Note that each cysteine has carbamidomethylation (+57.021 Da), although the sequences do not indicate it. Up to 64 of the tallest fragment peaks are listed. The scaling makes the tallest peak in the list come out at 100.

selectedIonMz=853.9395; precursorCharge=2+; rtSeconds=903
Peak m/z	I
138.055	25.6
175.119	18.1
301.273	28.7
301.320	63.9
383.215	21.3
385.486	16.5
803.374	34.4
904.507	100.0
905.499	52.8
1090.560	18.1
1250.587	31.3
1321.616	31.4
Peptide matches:
* KGTVACGEPPVVEHAR, probability 90%
Modifications: only the fixed ones; Mass error: +4.4 ppm; Explained intensity: 58%; Cleavages seen: 6 of 15; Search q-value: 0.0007; Source protein: Aggrecan core protein (ACAN, P16112); Residues: 2442-2457; Residues whose order the peaks leave open: K1-V4, G7-E8, P9-E13, H14-A15
Fragment ions: 904.507 is y(8)+; 803.374 is b(8)+; 1321.616 is y(12)+; 1250.587 is y(11)+; 383.215 is y(3)+; 175.119 is y(1)+; 1090.560 is y(10)+

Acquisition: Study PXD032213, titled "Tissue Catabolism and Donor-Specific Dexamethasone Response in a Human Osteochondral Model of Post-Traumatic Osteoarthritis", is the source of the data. The biological source of the sample is Homo sapiens. Conditions of this sample: material: articular cartilage; clinical group: normal (Collins grade 0-1); treatment: no treatment; time: 21 days culture; medium: low-glucose phenol red-free DMEM. Proteins were cut into peptides with trypsin. Mass spectrometer: Q Exactive HF-X. Fragmentation method: HCD.